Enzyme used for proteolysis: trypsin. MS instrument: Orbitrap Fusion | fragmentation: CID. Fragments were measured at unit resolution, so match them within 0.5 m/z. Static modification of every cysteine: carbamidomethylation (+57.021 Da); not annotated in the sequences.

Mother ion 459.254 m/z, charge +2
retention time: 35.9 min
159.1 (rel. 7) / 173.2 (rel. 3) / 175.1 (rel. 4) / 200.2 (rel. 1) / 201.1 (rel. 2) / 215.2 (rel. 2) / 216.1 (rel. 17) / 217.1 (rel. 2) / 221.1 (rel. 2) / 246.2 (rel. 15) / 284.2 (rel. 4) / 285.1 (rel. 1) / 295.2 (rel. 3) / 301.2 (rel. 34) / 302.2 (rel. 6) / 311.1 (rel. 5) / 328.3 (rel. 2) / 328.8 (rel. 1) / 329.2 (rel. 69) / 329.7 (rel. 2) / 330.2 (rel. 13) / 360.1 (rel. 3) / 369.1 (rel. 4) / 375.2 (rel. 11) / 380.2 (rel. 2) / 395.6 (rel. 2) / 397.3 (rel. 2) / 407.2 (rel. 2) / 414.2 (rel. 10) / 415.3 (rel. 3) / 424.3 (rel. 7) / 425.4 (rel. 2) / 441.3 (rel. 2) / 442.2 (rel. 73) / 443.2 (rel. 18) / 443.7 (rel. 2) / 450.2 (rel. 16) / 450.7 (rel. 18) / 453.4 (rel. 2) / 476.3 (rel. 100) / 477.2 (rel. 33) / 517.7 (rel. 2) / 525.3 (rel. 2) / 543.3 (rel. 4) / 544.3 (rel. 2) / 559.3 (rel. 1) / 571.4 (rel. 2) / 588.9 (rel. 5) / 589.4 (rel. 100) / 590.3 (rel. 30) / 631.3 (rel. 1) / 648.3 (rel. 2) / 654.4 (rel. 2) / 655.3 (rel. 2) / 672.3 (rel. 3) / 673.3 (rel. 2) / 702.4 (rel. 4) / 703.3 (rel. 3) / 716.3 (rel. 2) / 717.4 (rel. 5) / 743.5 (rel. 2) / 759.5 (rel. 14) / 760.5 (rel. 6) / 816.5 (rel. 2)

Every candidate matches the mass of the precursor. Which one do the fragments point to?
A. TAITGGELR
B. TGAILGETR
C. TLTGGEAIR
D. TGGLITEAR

Best fit: D

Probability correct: 0.99
Peak annotations: 159.1 [b2] | 175.1 [y1] | 216.1 [b3] | 246.2 [y2] | 295.2 [y5(2+)] | 311.1 [b4-H2O] | 329.2 [b4] | 375.2 [y3] | 414.2 [a5] | 424.3 [b5-H2O] | 425.4 [b5-H2O isotope] | 442.2 [b5] | 443.2 [b5 isotope] | 450.2 [prec-H2O(2+)] | 476.3 [y4] | 477.2 [y4 isotope] | 525.3 [b6-H2O] | 543.3 [b6] | 544.3 [b6 isotope] | 589.4 [y5] | 590.3 [y5 isotope] | 672.3 [b7] | 702.4 [y6] | 743.5 [b8] | 759.5 [y7] | 760.5 [y7 isotope]